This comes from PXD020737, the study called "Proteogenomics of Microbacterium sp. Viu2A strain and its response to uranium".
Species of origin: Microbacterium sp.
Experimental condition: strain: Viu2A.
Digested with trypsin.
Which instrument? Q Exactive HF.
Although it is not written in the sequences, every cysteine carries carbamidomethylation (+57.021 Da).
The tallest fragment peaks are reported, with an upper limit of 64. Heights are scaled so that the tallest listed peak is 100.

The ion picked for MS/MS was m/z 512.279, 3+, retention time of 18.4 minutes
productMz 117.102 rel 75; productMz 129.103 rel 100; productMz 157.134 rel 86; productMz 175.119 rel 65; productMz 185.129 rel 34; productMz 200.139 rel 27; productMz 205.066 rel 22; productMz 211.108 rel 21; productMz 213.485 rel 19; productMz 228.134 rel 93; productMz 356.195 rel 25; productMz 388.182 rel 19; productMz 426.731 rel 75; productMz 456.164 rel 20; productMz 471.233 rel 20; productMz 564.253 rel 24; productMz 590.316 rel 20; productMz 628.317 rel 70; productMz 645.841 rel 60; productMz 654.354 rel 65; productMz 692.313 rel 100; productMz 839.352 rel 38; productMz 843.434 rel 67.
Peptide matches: {"VQQVIDAAHANGRR": "favoured, 80%", "VQQVLDAAHANGRR": "outside chance, 10%"}
These differ only by I and L, which have the same mass.
Measured neutral mass: 1533.815 Da
Fragment matches, taking the likeliest candidate: 175.12: y1, 200.14: a2, 211.11: b2-NH3, 228.13: b2, 356.20: b3, 426.73: y8 2+, 590.32: y11 2+, 645.84: y12-NH3 2+, 654.35: y12 2+